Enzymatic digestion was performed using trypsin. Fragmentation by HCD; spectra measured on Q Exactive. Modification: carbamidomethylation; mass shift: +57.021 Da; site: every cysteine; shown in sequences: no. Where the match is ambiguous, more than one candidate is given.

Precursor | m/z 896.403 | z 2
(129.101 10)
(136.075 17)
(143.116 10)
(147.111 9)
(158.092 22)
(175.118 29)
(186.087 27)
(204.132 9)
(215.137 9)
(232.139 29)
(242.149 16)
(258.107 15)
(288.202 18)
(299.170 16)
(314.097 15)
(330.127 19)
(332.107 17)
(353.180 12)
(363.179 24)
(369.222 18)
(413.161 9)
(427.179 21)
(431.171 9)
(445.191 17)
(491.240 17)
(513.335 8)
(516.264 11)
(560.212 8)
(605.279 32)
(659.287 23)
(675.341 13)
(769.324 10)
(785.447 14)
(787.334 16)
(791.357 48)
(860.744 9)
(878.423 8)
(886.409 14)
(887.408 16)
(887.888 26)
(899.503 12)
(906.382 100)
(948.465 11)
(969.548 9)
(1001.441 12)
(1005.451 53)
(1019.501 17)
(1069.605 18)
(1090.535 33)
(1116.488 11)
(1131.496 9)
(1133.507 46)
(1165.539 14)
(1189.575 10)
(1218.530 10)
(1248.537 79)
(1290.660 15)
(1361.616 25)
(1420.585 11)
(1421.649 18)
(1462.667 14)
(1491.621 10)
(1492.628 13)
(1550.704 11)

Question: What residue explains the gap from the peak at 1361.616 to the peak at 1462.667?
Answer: The gap amounts to 101.051; the matching residue is threonine (T) at residue mass 101.048.

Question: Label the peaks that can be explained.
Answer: {"175.118": "y1 +R", "232.139": "y2 +G", "363.179": "y3 +M", "491.240": "y4 +Q", "605.279": "y5 +N", "791.357": "y6 +W", "906.382": "y7 +D", "1005.451": "y8 +V", "1133.507": "y9 +Q", "1248.537": "y10 +D", "1361.616": "y11 +L", "1462.667": "y12 +T", "330.127": "b3 +VN(+0.98)D", "431.171": "b4 +T", "659.287": "b6 +LD", "787.334": "b7 +Q", "886.409": "b8 +V", "1001.441": "b9 +D", "158.092": "y1-NH3", "1116.488": "y9-NH3", "413.161": "b4-H2O", "769.324": "b7-H2O", "887.888": "parent-NH3++", "215.137": "int(TL)", "314.097": "int(N(+0.98)DT-H2O)", "332.107": "int(N(+0.98)DT)", "445.191": "int(N(+0.98)DTL)"}

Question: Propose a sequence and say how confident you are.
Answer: VN(+0.98)DTLDQVDWNQMGR (prob. 0.98)

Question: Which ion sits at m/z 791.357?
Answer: At m/z 791.357 the ion is y6, which denotes the last 6 residues (WNQMGR), charge 1+.